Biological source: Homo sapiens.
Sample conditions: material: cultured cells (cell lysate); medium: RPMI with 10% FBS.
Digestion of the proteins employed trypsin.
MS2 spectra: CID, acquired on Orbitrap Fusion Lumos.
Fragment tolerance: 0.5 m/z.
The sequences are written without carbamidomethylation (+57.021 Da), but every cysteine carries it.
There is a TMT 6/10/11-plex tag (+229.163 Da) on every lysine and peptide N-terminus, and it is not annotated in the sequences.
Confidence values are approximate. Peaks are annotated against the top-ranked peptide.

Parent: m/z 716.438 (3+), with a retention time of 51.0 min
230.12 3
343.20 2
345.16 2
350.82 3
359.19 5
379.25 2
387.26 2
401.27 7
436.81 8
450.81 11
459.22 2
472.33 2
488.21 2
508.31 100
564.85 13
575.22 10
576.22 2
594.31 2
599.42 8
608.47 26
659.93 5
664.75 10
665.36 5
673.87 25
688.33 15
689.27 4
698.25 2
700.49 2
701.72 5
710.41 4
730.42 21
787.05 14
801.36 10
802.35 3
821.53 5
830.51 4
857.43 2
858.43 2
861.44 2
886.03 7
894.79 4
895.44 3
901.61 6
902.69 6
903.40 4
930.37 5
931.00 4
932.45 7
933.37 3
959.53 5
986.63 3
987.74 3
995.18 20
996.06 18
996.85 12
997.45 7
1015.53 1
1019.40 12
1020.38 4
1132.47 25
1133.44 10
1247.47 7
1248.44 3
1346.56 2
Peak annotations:
359.19	y3
488.21	y4
575.22	y5
688.33	y6
932.45	y8
1019.40	y9
1132.47	y10
1247.47	y11
1346.56	y12
903.40	y14(2+)
343.20	b1
700.49	b2
350.82	b2(2+)
450.81	b4(2+)
1015.53	b5
508.31	b5(2+)
564.85	b6(2+)
608.47	b7(2+)
730.42	b9(2+)
787.05	b10(2+)
830.51	b11(2+)
895.44	b12(2+)
930.37	b13(2+)
997.45	b5-H2O
599.42	b7-H2O(2+)
821.53	b11-H2O(2+)
886.03	b12-H2O(2+)
664.75	b8-H2O(2+) or y12-H2O(2+)
673.87	y12(2+) or b8(2+)
801.36	y7 or b3
576.22	y5 M+1
689.27	y6 M+1
933.37	y8 M+1
1020.38	y9 M+1
1133.44	y10 M+1
1248.44	y11 M+1
Best hit: IKTVDISMILSEAIR
Confidence in the match: confident, 99%
Modified residues: only the fixed ones | Molecular formula: C90[13C]8H173N21[15N]2O27S | Calculated mass: 2146.2801 Da | Matched intensity: 74% | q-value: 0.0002 | Residues whose order the peaks leave open: M8-I9, I14-R15